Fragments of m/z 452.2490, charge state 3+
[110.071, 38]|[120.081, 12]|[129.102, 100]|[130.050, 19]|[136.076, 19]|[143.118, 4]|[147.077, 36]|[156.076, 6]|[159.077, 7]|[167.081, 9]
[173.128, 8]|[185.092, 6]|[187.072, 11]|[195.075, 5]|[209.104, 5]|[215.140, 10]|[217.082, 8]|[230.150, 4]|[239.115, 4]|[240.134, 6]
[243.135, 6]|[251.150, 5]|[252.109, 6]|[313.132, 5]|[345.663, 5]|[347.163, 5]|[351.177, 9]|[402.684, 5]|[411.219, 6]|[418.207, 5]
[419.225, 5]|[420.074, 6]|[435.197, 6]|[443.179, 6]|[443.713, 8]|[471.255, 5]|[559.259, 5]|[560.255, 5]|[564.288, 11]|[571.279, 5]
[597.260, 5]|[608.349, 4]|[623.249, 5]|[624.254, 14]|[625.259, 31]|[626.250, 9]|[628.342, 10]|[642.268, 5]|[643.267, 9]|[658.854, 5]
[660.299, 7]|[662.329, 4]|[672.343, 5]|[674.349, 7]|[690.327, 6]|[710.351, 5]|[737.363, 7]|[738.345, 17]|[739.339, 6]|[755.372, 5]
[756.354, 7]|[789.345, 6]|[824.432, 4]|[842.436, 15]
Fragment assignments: {"immonium H": 110.071, "y2-H2O": 217.082, "y12 3+": 419.225, "y9 2+": 471.255, "y11 2+": 564.288, "y5": 571.279, "y8-H2O": 824.432, "y8": 842.436}
First choice: VKDAVGTLKAHES, 0.90
Modifications: none
Chemical formula: C58H99N17O20
Mass error: -0.0 ppm
Cleavages seen: 5 of 12
Protein's organism: Homo sapiens
Observed mass: 1353.725 Da
Order taken from the database: D3-A4, G6-L8, K9-S13

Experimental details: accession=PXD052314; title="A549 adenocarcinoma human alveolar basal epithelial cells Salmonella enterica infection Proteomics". Species listed for the study: Escherichia coli and Homo sapiens. Conditions of this sample: strain: A549; material: cells. The peptides went into the measurement without being digested by a protease. Which instrument and fragmentation? Orbitrap Exploris 480 and HCD.